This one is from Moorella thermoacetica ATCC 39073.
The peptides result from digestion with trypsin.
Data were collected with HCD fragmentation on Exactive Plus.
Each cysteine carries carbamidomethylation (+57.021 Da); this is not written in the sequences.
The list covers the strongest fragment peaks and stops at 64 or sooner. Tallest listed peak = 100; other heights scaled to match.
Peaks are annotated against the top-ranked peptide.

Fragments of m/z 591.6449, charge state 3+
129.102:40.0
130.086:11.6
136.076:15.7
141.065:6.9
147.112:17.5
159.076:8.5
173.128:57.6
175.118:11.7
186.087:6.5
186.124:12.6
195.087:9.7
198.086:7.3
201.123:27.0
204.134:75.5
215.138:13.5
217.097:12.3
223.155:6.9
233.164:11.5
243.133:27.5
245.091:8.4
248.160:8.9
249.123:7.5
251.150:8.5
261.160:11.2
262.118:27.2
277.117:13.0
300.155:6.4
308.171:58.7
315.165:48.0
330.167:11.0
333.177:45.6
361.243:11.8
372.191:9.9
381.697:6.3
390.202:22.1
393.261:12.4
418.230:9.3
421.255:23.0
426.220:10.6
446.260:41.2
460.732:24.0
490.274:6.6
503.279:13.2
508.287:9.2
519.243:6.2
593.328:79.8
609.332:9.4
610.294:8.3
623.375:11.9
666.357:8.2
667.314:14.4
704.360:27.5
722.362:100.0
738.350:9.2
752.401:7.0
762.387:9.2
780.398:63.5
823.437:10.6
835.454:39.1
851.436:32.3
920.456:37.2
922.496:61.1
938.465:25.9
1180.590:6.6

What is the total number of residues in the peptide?
Peptide length = 18 residues.

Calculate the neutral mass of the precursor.
With 1.00728 as the proton mass, (m/z − 1.00728) × 3 = 1771.913 Da.

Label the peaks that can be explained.
y1 +K = 147.112 | y2 +G = 204.134 | y3 +E = 333.177 | y4 +L = 446.260 | y5 +F = 593.328 | y7 +LE = 835.454 | y7²⁺ = 418.230 | b3 +IGH = 308.171 | b4 +I = 421.255 | b5 +S = 508.287 | b6 +T = 609.332 | b7 +G = 666.357 | b9 +GG = 780.398 | b10 +A = 851.436 | b10²⁺ = 426.220 | b11 +S = 938.465 | b13 +LE = 1180.590 | y1-H2O = 129.102 | y1-NH3 = 130.086 | y2-H2O = 186.124 | y3-H2O = 315.165 | y6-H2O = 704.360 | b5-H2O = 490.274 | b9-H2O = 762.387 | b9-H2O²⁺ = 381.697 | b11-H2O = 920.456 | b11-H2O²⁺ = 460.732 | a4 = 393.261 | a9 = 752.401 | a10 = 823.437 | internal TG-H2O = 141.065 | internal TG = 159.076 | internal IS-CO = 173.128 | internal GGA = 186.087 | internal GH = 195.087 | internal IS = 201.123 | internal LE-CO = 215.138 | internal HI-CO = 223.155 | internal FL-CO = 233.164 | internal LE = 243.133 | internal EF-CO = 249.123 | internal HI = 251.150 | internal FL = 261.160 | internal EF = 277.117 | internal LEG = 300.155 | internal SLE = 330.167 | internal LEF-H2O = 372.191 | internal LEF = 390.202 | internal EFLE = 519.243

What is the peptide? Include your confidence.
IGHISTGGGASLEFLEGK (confidence 99%)